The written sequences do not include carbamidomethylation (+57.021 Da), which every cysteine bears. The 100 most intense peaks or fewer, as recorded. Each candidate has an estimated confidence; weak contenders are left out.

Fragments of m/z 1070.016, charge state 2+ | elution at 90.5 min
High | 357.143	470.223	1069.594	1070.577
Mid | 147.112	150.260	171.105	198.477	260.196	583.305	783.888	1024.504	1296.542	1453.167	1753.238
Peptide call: (fo)-NVDLLSDM(ox)VQEHDEPILK
How sure: uncertain, 40%
Precursor neutral mass: 2138.017 Da
Interpreted peaks: b3 (357.143), b4 (470.223), b5 (583.305), y2 (260.196), y1 (147.112)

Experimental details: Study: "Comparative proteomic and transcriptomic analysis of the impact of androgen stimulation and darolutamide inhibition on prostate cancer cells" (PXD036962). The material is from Homo sapiens. Sample details: strain: VCaP; material: prostate cancer cell line. The enzyme used for digestion was trypsin. Spectra were recorded on Q Exactive Plus using HCD fragmentation.